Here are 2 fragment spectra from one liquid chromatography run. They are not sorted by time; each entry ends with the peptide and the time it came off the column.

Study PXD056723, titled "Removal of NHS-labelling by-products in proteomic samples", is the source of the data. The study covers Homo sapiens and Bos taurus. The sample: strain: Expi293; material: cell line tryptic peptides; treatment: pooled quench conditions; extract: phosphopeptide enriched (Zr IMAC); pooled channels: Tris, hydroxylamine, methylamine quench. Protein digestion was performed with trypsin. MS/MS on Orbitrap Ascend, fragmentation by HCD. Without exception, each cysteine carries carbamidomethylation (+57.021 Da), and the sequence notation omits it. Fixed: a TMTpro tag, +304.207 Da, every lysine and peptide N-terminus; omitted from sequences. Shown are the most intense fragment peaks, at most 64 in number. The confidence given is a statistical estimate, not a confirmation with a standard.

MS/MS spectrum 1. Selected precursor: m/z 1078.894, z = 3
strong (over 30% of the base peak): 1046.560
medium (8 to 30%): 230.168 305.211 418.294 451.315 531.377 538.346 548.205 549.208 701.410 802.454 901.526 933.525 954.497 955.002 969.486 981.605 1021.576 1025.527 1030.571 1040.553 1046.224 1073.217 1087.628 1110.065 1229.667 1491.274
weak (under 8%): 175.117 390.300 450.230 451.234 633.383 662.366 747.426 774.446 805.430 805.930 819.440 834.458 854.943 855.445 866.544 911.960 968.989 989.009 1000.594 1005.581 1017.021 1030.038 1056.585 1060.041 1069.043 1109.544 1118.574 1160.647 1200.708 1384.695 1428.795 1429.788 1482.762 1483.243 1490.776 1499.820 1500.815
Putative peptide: LSQNSVNLS[Phospho]PSSHANNLSVVTYSK
Certainty: confident, 98%
Fragment assignments: y1 451.315, y2 538.346, y3 701.410, y4 802.454, y5 901.526, y6 1000.594, y7 1087.628, y8 1200.708, y10 1428.795, y11 1499.820, y15²⁺ 954.497, b1 418.294, b3 633.383, b4 747.426, b5 834.458, b6 933.525, b8 1160.647, y16-H3PO4²⁺ 989.009, b9-H3PO4 1229.667, b14-H3PO4²⁺ 854.943, b15-H3PO4²⁺ 911.960, b16-H3PO4²⁺ 968.989, b17-H3PO4²⁺ 1025.527, b18-H3PO4²⁺ 1069.043, b19-H3PO4²⁺ 1118.574, a1 390.300, p-H3PO4³⁺ 1046.224, p-NH3³⁺ 1073.217, intact tag 305.211, b14-H3PO4²⁺+i 855.445, y15²⁺+i 955.002, b16-H3PO4²⁺+i 969.486, y10+i 1429.788, y11+i 1500.815
RT: 88.6 min

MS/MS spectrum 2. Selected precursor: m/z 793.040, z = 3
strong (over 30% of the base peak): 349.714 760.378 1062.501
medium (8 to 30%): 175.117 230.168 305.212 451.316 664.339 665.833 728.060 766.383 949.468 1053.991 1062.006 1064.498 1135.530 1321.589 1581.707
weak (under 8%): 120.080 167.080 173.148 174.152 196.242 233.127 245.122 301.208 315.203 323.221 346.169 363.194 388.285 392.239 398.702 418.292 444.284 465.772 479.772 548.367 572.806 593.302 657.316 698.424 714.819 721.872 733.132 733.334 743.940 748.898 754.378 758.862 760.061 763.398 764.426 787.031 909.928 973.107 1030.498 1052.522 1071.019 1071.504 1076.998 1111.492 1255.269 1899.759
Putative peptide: RPAS[Phospho]PYGEADGEVAMVTSR
Certainty: confident, 99%
Fragment assignments: y1 175.117, y3 363.194, y5 593.302, y6 664.339, y9 949.468, y10 1064.498, y11 1135.530, y13 1321.589, y15 1581.707, b3²⁺ 315.203, b4²⁺ 398.702, b10²⁺ 714.819, y2-NH3 245.122, y3-NH3 346.169, y18-NH3 1899.759, b4-H3PO4 698.424, b4-H3PO4²⁺ 349.714, b6-H3PO4²⁺ 479.772, b8-H3PO4²⁺ 572.806, b10-H3PO4²⁺ 665.833, b12-H3PO4²⁺ 758.862, p-H3PO4³⁺ 760.378, p-H2O³⁺ 787.031, intact tag 305.212
RT: 64.2 min